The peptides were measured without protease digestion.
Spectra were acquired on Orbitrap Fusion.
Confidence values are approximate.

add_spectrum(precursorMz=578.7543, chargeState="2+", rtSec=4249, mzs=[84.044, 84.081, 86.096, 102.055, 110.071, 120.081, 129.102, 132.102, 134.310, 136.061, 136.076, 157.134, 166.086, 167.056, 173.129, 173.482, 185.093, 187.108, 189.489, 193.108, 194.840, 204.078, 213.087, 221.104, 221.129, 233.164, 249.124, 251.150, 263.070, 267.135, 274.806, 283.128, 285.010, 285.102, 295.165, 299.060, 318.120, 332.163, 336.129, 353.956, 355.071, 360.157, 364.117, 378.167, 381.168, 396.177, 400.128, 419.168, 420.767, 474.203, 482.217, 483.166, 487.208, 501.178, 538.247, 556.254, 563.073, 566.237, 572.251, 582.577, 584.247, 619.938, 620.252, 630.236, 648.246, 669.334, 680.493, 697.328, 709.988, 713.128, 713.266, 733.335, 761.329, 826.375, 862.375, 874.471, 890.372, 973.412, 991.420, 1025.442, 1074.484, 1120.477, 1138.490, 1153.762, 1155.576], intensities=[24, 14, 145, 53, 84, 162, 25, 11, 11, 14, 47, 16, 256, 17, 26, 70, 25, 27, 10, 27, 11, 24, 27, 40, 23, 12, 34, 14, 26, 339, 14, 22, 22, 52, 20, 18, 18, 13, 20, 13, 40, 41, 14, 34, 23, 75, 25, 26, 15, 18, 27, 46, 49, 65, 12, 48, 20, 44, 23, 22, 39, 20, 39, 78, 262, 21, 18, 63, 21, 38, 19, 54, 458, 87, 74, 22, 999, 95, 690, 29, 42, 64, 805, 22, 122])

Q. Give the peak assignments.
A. immonium E-H2O at 84.044, immonium L/I at 86.096, immonium E at 102.055, immonium H at 110.071, immonium F at 120.081, y1 at 166.086, b2-CH4SO at 221.104, y2-H2O at 249.124, M[Oxidation]D internal at 263.070, y2 at 267.135, b2 at 285.102, b3-CH4SO at 336.129, M[Oxidation]DT internal at 364.117, y3-H2O at 378.167, b6++ at 381.168, y3 at 396.177, b3 at 400.128, b4-H2O at 483.166, b8-H2O++ at 487.208, b4 at 501.178, b5-CH4SO at 584.247, a5 at 620.252, b5-H2O at 630.236, b5 at 648.246, b6-CH4SO at 697.328, a6 at 733.335, b6 at 761.329, b7-CH4SO at 826.375, a7 at 862.375, b7 at 890.372, b8-H2O at 973.412, b8 at 991.420

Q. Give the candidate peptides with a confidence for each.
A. HM[Oxidation]DTFIETF - secure, 99%

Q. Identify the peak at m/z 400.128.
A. m/z 400.128 is labelled b3, which refers to the first 3 residues (HMD), charge 1+.

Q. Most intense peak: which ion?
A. m/z 890.372 is due to b7, that is, the first 7 residues (HMDTFIE), charge 1+.

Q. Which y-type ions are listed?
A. y1, y2 and y3.

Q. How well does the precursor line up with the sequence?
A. m/z (calc) = 578.7526; error = +2.9 ppm.